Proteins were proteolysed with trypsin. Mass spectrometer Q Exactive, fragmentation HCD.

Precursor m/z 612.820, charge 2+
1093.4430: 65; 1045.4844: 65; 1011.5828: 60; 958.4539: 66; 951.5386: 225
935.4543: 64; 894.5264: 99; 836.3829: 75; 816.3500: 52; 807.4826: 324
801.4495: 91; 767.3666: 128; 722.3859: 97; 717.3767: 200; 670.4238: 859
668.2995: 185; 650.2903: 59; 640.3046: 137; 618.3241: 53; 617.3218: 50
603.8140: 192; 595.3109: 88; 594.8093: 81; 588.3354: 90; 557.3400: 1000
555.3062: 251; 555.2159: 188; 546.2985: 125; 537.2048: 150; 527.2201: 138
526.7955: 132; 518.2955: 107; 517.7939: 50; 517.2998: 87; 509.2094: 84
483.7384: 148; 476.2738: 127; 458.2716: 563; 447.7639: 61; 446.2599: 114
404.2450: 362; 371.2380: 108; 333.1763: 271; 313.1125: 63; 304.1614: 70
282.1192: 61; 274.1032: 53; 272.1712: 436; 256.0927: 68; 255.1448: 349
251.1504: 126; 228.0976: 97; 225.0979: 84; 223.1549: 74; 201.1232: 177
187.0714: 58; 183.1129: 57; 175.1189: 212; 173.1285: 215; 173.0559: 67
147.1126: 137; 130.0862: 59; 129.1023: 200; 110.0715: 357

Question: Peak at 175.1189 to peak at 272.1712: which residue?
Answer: The gap comes to 97.0523. The residue that fits is proline (P), residue mass 97.0528.

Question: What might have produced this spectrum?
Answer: DGTGSHLVSVPR
Confidence in the match: 99%

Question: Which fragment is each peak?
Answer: y5 = 557.3400, y6 = 670.4238, y4 = 458.2716, y2 = 272.1712, y7²⁺ = 404.2450, imm(H) = 110.0715, y2-NH3 = 255.1448, y7 = 807.4826, y11²⁺ = 555.3062, y9 = 951.5386, y1 = 175.1189, p-H2O²⁺ = 603.8140, b6 = 555.2159, b7 = 668.2995, b6-H2O = 537.2048, a6 = 527.2201, a7 = 640.3046, y10²⁺ = 526.7955, b8 = 767.3666, y9²⁺ = 476.2738, internal-HL = 251.1504, y11-H2O²⁺ = 546.2985, y3 = 371.2380, internal-SH = 225.0979, b9-H2O = 836.3829, internal-HL-CO = 223.1549, b3-H2O = 256.0927, b2 = 173.0559, b10-H2O = 935.4543, b4-H2O = 313.1125, y8²⁺ = 447.7639, internal-GSH = 282.1192, b7-H2O = 650.2903, b3 = 274.1032, y10-H2O²⁺ = 517.7939

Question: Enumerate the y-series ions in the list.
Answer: y1, y2, y3, y4, y5, y6, y7, y8, y9, y10 and y11.

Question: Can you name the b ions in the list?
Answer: b2, b3, b6, b7 and b8.

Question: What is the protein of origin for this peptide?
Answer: 26S proteasome non-ATPase regulatory subunit 4 (Rpn10, P55035), residues 164 to 175.

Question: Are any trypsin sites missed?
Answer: The peptide contains none.